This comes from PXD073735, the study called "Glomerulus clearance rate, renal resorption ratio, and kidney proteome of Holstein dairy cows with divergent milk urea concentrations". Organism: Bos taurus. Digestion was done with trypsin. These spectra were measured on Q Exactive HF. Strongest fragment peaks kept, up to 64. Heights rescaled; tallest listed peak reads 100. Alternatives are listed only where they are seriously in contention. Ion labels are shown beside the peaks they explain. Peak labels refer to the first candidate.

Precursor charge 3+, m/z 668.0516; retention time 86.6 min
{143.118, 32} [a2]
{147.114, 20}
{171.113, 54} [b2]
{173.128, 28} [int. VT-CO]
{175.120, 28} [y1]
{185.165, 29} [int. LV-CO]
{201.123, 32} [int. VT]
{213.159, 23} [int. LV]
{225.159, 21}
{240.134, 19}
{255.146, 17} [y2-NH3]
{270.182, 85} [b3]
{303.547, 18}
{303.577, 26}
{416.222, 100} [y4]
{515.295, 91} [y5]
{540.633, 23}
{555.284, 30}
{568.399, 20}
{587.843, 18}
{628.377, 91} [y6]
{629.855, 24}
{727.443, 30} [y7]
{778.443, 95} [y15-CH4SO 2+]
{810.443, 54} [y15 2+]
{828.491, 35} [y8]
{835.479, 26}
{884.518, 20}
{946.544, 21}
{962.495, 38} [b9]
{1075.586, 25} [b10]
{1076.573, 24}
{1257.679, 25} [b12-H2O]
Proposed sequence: GLVLPM(+15.99)ALELVTVLVGSPR with a sodium ion in place of a proton (+21.982 Da); the site is not settled
Probability: 85%
Runners-up: another sequence or form, probability 15%
Protein: Galactokinase (GALK1, A6H768); Residues: 50-68; Measured neutral mass: 2001.133 Da